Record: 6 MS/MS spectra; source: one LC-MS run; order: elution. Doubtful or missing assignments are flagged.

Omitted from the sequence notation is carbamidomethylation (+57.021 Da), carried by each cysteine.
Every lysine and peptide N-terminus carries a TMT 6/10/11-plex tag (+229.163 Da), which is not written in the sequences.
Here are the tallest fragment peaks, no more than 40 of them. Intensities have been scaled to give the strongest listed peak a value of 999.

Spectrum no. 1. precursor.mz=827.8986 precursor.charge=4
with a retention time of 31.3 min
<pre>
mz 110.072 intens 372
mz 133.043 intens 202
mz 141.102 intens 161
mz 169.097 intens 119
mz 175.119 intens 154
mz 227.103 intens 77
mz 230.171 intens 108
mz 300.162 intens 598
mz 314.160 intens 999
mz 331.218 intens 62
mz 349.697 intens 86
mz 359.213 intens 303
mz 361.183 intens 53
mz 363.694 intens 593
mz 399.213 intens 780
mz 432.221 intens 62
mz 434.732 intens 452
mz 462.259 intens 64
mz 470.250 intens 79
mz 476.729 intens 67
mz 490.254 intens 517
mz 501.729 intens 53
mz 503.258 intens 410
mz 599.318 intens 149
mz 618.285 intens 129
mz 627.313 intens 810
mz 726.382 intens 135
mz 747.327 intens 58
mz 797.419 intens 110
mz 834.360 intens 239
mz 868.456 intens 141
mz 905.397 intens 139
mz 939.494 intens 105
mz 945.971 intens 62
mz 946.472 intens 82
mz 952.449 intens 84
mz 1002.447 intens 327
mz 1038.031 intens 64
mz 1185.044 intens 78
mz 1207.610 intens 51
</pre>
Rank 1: EMHVAAAPEANARPSEIAACPASEDAAGER with an M+1 precursor - very high
PTMs: only the fixed ones | Elemental formula: C133[13C]4H220N41[15N]O49S2 | Matched intensity: 90% | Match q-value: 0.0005 | From protein: Transforming, acidic coiled-coil containing protein 2 (Tacc2, E9Q8T1) | Protein positions: 1281-1310 | Observed mass: 3307.565 Da (M+1 peak)
Fragment matches: 110.072 = Imm-H | 133.043 = Imm-C(cam) | 141.102 = AP-CO internal | 169.097 = AP internal | 175.119 = y1 | 227.103 = PE internal | 230.171 = whole tag | 314.160 = b3++ | 331.218 = a1 | 359.213 = b1 | 361.183 = y3 | 363.694 = b4++ | 399.213 = b5++ | 432.221 = y4 | 434.732 = b6++ | 462.259 = a2 | 470.250 = b7++ | 490.254 = b2 | 501.729 = y10++ | 503.258 = y5 | 599.318 = a3 | 618.285 = y6 | 627.313 = b3 | 726.382 = b4 | 747.327 = y7 | 797.419 = b5 | 834.360 = y8 | 868.456 = b6 | 905.397 = y9 | 939.494 = b7 | 945.971 = b16++ | 946.472 = b16++ iso1 | 1002.447 = y10 | 1038.031 = b18++ | 1185.044 = y23++

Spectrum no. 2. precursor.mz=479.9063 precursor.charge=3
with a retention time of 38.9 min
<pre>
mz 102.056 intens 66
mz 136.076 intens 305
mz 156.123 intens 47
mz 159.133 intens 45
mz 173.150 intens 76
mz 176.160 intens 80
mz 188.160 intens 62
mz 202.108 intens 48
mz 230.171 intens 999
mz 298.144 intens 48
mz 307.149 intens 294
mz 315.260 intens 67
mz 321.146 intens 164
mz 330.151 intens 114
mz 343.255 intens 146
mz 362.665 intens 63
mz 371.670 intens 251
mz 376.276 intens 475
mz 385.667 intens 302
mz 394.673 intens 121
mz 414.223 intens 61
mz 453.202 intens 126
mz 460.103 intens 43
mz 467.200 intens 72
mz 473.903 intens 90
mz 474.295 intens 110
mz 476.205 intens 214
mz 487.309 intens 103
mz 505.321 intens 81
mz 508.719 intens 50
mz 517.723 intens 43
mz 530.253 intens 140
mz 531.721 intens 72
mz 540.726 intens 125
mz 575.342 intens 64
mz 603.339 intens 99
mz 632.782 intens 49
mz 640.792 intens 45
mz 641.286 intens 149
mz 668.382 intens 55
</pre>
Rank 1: LMEEYEK with a calcium ion in place of two protons (+37.947 Da); the site is not settled - high
From protein: Alpha-actinin-3 (Actn3, O88990) | Protein positions: 288-294 | Observed mass: 1436.697 Da
Fragment matches: 102.056 = Imm-E | 136.076 = Imm-Y | 230.171 = whole tag | 315.260 = a1 | 343.255 = b1 | 376.276 = y1 | 460.103 = E(+37.95)EY internal | 473.903 = parent-H2O+++ | 474.295 = b2 | 487.309 = y2-H2O | 505.321 = y2 | 641.286 = b3 | 668.382 = y3

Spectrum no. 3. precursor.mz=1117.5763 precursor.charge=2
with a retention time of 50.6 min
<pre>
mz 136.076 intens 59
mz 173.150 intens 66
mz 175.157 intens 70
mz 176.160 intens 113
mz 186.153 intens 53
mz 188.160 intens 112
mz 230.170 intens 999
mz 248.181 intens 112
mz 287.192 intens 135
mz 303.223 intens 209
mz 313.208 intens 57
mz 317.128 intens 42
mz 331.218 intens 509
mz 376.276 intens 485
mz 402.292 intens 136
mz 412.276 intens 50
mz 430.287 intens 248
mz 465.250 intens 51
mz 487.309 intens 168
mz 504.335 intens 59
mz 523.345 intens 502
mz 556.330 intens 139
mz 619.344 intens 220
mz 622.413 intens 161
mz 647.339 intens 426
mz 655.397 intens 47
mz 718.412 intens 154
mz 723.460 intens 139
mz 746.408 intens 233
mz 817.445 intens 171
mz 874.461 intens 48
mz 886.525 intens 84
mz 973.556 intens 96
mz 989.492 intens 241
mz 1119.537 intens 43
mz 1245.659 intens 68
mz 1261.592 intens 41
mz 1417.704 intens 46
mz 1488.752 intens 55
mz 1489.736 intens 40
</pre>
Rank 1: TVGCVAGDE(+14.02)ESYTVFK - low; or TVGCVAGDEE(+14.02)SYTVFK - low
Same sequence; the site is what is uncertain.
From protein: Creatine kinase M-type (Ckm, P07310) | Protein positions: 71-86 | Observed mass: 2233.138 Da
Fragment matches, assuming the first: 136.076 = Imm-Y | 230.170 = whole tag | 303.223 = a1 | 317.128 = VGC internal | 331.218 = b1 | 376.276 = y1 | 402.292 = a2 | 412.276 = b2-H2O | 430.287 = b2 | 487.309 = b3 | 523.345 = y2 | 619.344 = a4 | 622.413 = y3 | 647.339 = b4 | 718.412 = a5 | 723.460 = y4 | 746.408 = b5 | 817.445 = b6 | 874.461 = b7 | 886.525 = y5 | 973.556 = y6 | 989.492 = b8 | 1245.659 = y8 | 1261.592 = b10 | 1417.704 = y10 | 1488.752 = y11

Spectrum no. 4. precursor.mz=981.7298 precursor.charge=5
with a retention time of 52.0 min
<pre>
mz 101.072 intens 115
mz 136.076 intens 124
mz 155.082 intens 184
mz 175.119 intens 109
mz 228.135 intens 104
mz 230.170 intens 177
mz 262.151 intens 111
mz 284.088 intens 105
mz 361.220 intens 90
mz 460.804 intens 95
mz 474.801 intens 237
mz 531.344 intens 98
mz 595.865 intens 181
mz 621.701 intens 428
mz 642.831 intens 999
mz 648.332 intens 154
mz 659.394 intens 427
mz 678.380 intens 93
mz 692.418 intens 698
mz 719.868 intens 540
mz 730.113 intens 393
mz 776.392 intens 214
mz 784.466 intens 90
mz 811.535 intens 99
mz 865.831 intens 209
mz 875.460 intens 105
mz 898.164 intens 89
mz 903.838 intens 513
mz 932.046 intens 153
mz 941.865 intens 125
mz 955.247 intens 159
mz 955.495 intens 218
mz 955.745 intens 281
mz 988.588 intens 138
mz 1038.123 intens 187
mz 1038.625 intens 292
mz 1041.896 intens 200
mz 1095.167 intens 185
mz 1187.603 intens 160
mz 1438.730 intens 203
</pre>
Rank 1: RLQAIHLEGEKEIVIYQDDLEGDVQIPGPPTNVQASEVSR with an M+3 precursor - high
PTMs: only the fixed ones | Elemental formula: C209[13C]8H352N56[15N]2O70 | Matched intensity: 83% | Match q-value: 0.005 | From protein: Myomesin 2 (Myom2, Q14BI5) | Protein positions: 485-524 | Observed mass: 4903.613 Da (M+3 peak)
Fragment matches: 101.072 = Imm-Q | 136.076 = Imm-Y | 155.082 = PG internal | 175.119 = y1 | 228.135 = VQ internal | 230.170 = whole tag | 262.151 = y2 | 361.220 = y3 | 474.801 = b6++ | 531.344 = b7++ | 595.865 = b8++ | 621.701 = b12+++ | 642.831 = y12++ | 648.332 = y6 | 659.394 = b13+++ | 692.418 = b14+++ | 719.868 = y14++ | 730.113 = b15+++ | 776.392 = y7 | 784.466 = b16+++ | 811.535 = b5 | 875.460 = y8 | 903.838 = b19+++ | 932.046 = b12++ | 988.588 = b13++ | 1038.123 = b14++ | 1038.625 = b14++ iso1 | 1041.896 = b23+++ | 1187.603 = y11 | 1438.730 = y14

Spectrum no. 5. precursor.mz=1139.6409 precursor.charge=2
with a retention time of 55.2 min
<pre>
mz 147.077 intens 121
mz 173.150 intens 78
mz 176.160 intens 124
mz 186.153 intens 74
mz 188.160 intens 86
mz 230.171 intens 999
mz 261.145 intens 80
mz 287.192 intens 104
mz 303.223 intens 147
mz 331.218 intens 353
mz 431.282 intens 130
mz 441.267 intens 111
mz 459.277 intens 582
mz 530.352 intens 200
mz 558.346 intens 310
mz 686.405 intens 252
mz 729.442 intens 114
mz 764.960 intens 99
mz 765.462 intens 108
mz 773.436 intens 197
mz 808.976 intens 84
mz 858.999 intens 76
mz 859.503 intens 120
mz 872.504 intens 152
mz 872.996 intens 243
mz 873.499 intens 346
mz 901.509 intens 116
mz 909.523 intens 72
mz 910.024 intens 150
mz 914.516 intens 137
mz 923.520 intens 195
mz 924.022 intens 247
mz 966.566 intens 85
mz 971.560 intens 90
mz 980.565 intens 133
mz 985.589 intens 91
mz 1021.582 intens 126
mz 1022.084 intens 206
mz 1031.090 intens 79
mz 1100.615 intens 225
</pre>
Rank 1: TQVQSVIDKASETLTAQ with an M+1 precursor - very high
PTMs: only the fixed ones | Elemental formula: C92[13C]8H171N23[15N]2O34 | Matched intensity: 79% | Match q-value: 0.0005 | From protein: Apolipoprotein A-I (Apoa1, Q00623) | Protein positions: 248-264 | Observed mass: 2277.267 Da (M+1 peak)
Fragment matches: 147.077 = y1 | 230.171 = whole tag | 303.223 = a1 | 331.218 = b1 | 431.282 = a2 | 441.267 = b2-H2O | 459.277 = b2 | 530.352 = a3 | 558.346 = b3 | 686.405 = b4 | 729.442 = b9++ | 764.960 = b10++ | 765.462 = b10++ iso1 | 773.436 = b5 | 872.504 = b6 | 872.996 = b12++ | 873.499 = b12++ iso1 | 914.516 = b13-H2O++ | 923.520 = b13++ | 924.022 = b13++ iso1 | 985.589 = b7 | 1021.582 = b15-H2O++ | 1022.084 = b15-H2O++ iso1 | 1100.615 = b8

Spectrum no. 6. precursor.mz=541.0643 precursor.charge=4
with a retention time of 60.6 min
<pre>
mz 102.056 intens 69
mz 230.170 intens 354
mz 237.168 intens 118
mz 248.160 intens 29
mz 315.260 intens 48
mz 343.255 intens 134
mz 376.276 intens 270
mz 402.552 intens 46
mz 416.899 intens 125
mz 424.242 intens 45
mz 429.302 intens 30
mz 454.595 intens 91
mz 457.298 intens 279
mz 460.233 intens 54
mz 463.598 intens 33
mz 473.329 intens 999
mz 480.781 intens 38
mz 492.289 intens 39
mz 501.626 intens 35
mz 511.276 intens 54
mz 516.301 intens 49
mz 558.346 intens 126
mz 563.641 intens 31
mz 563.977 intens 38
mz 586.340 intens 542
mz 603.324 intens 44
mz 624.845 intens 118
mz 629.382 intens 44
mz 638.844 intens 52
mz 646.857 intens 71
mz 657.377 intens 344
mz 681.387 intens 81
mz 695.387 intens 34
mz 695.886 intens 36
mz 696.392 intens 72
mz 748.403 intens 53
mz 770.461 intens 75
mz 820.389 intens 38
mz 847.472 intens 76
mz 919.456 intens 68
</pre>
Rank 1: INEAIVAVQAIIADPK plus a calcium ion in place of two protons (+37.947 Da), site not determined - high
From protein: RNA transcription, translation and transport factor protein (RTRAF, Q9CQE8) | Protein positions: 219-234 | Observed mass: 2160.228 Da
Fragment matches: 102.056 = Imm-E | 230.170 = whole tag | 237.168 = y2++ | 315.260 = a1 | 343.255 = b1 | 376.276 = y1 | 429.302 = a2 | 457.298 = b2 | 473.329 = y2 | 558.346 = a3 | 586.340 = b3 | 629.382 = a4 | 646.857 = y10++ | 657.377 = b4 | 696.392 = y11++ | 770.461 = b5

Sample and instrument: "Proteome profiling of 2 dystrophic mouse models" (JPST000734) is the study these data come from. Sample species: Mus musculus. Muscle cryosections lysed in SDS, filter-aided digestion with trypsin, TMT10plex labelling, IPG-IEF pH 3.7-4.9 peptide fractionation; nanoLC C18 with DMSO/formic acid gradient, Q Exactive data-dependent top-5 HCD. Recorded for this sample: strain: C57BL/6 background; material: tibialis anterior muscle; health: mixed: healthy and Duchenne muscular dystrophy models; multiplexed genotypes: wild type, mdx, mdx52 (3 mice each); fraction: IEF fraction 40. Proteolysis was carried out with trypsin. Precursors were fragmented using HCD; instrument: Q Exactive.